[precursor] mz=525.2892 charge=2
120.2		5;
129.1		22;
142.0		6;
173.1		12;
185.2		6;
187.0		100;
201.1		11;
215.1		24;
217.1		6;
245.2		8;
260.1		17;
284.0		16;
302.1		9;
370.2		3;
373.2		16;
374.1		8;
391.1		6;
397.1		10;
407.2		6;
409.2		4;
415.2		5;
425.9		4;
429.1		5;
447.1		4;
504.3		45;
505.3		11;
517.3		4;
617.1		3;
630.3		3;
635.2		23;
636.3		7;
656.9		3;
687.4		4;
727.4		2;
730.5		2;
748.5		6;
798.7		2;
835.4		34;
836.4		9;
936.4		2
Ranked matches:
1) DVSIMPFKI | very high
Modified residues: none; Elemental formula: C49H80N10O13S; Calculated mass: 1048.5627 Da; Backbone bonds with an ion: 6 of 8; Specificity: one end was not made by the enzyme
Interpreted peaks: 187.0 is a2; 504.3 is y4; 835.4 is y7; 215.1 is b2; 635.2 is y5; 260.1 is y2; 284.0 is b3-H2O; 505.3 is y4 13C; 397.1 is b4-H2O; 302.1 is b3; 836.4 is y7 13C; 636.3 is y5 13C; 748.5 is y6; 407.2 is y3; 120.2 is F immonium; 415.2 is b4; 409.2 is y7-H2O++

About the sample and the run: Digestion of the proteins employed trypsin. Acquisition: HCD on Orbitrap Fusion. Fragments were measured at unit resolution, so match them within 0.5 m/z.